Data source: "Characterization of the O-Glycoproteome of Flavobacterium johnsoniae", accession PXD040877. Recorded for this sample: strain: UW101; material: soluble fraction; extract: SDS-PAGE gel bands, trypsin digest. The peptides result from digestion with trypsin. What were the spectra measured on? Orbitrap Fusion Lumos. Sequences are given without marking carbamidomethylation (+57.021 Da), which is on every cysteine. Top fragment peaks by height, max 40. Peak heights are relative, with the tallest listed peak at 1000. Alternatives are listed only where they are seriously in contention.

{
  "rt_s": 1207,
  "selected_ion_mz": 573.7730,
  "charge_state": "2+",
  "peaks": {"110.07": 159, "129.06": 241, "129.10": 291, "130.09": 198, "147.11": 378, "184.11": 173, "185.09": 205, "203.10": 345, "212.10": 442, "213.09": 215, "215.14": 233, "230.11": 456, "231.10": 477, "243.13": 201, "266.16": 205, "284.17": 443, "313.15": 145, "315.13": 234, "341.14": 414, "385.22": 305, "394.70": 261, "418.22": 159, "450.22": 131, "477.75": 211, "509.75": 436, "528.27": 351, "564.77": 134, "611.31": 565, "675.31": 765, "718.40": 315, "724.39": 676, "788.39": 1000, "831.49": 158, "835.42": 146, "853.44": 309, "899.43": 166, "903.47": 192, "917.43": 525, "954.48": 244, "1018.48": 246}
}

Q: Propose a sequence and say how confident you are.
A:
1. GATELM[+15.9949]E[+14.0157]THK (probable)

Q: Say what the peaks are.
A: 110.07 imm(H); 129.06 b2; 129.10 y1-H2O; 130.09 y1-NH3; 147.11 y1; 203.10 internal-TE-CO; 212.10 b3-H2O; 213.09 internal-TE-H2O; 215.14 internal-EL-CO; 230.11 b3; 231.10 internal-TE; 243.13 internal-EL; 266.16 y2-H2O; 284.17 y2; 341.14 b4-H2O; 385.22 y3; 394.70 y6²⁺; 450.22 y7-H2O²⁺; 477.75 y8-CH4SO²⁺; 509.75 y8²⁺; 528.27 y4; 564.77 precursor-H2O²⁺; 611.31 y5-CH4SO; 675.31 y5; 724.39 y6-CH4SO; 788.39 y6; 853.44 y7-CH4SO; 899.43 y7-H2O; 917.43 y7; 954.48 y8-CH4SO; 1018.48 y8

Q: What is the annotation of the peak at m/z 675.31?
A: What appears at m/z 675.31 is y5, namely the last 5 residues (METHK), charge 1+.

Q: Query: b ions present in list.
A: b2 and b3.

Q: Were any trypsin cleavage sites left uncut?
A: There are none.